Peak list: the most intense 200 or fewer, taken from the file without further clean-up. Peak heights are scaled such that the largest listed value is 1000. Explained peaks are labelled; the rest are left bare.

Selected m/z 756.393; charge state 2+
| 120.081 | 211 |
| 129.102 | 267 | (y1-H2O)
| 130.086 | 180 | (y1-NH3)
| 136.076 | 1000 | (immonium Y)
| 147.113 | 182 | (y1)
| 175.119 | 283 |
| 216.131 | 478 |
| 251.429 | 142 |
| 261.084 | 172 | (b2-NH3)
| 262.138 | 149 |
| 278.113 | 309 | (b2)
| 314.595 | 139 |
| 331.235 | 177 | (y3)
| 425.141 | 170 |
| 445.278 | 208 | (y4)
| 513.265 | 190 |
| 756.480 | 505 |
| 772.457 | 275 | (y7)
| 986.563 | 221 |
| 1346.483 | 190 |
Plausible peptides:
1) YNM(+15.99)TTLDVINAIK, very strong
Calculated mass: 1510.7701 Da | Source protein: Efflux pump membrane transporter (acrB, B4EU69) | Protein positions: 196-208 | Taxon: Proteus mirabilis | Order not shown by the fragments: Y1-N2, M3-L6, D7-I9, A11-I12

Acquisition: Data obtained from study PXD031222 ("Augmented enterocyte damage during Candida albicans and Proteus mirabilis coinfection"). Organisms in this study: Candida albicans and Proteus mirabilis HI4320. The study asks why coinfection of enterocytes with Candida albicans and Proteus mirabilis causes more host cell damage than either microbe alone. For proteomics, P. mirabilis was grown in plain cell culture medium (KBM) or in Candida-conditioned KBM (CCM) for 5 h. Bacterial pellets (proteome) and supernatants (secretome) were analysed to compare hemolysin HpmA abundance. Recorded for this sample: strain: HI4320; medium: KBM cell culture medium; treatment: none (unconditioned medium); time: 5 h. The peptides come from proteins digested with trypsin. Instrument = Q Exactive HF.